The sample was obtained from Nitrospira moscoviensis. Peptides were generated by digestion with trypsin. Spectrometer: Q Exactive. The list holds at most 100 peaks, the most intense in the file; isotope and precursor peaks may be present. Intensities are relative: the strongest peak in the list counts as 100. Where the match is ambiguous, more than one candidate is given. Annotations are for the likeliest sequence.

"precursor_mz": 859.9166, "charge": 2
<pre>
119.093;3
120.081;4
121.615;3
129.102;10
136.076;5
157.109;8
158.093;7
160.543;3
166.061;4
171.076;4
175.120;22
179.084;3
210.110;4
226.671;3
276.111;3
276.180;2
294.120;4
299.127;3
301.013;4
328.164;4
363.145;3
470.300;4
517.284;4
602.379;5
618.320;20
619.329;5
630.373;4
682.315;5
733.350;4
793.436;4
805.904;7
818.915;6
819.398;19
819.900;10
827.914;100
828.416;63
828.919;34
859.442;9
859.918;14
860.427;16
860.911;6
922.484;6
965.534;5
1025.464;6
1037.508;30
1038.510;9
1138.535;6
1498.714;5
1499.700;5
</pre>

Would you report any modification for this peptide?
Yes. To be listed: oxidation on M13.

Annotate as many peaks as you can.
175.120 y1, 682.315 y6, 517.284 b4, 630.373 b5, 793.436 b6, 922.484 b7, 1037.508 b8, 1138.535 b9, 157.109 y1-H2O, 158.093 y1-NH3, 618.320 y6-CH4SO, 733.350 y7-CH4SO, 1498.714 y13-CH4SO, 276.180 a2, 602.379 a5, 827.914 precursor-CH4SO 2+, 859.918 precursor 2+, 120.081 immonium F, 136.076 immonium Y, 619.329 y6-CH4SO isotope, 828.416 precursor-CH4SO 2+ isotope, 828.919 precursor-CH4SO 2+ 2nd isotope, 860.427 precursor 2+ isotope, 1038.510 b8 isotope

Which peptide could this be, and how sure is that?
RFVNIYEDTATSM(ox)R
Conf.: confident
Other contenders: none

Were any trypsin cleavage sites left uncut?
The chain stayed uncut after R1, which makes 1.

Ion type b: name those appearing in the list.
b4, b5, b6, b7, b8 and b9.

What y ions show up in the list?
y1 and y6.

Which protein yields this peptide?
Putative Nitrite oxidoreductase, beta subunit (NITMOv2_4027, A0A0K2GHK9), residues 135 to 148 (other genes whose proteins hold it: 4).